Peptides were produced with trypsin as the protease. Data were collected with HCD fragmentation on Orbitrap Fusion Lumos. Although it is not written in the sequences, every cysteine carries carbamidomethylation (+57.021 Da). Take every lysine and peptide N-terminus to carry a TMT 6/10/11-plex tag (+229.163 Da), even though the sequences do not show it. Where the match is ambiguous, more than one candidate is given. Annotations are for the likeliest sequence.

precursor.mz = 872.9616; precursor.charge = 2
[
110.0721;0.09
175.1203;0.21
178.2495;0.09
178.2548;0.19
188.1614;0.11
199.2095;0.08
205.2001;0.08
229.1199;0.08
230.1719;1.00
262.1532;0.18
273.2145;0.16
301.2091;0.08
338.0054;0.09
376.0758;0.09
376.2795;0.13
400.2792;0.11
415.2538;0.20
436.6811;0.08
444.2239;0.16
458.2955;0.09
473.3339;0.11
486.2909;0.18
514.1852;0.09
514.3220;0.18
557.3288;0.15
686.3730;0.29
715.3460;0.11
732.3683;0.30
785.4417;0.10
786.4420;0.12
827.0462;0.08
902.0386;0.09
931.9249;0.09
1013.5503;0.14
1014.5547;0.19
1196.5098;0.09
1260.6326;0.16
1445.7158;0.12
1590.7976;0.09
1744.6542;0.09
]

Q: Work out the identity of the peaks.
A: 175.1203 [y1 +R], 262.1532 [y2 +S], 732.3683 [y6], 301.2091 [b1 +A], 415.2538 [b2 +N], 486.2909 [b3 +A], 557.3288 [b4 +A], 686.3730 [b5 +E], 785.4417 [b6 +V], 1013.5503 [b8 +LD], 715.3460 [y6-NH3], 273.2145 [a1], 458.2955 [a3], 230.1719 [intact tag]

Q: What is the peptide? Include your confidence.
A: ANAAEVLDQVNESR
Posterior probability: 99%

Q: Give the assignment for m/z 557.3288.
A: m/z 557.3288 is b4: the first 4 residues (ANAA), charge 1+.

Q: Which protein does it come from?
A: Antitoxin (Dhaf_0569, B8FUY9), residues 15 to 28.

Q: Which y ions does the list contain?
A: y1, y2 and y6.

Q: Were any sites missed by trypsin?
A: None were missed.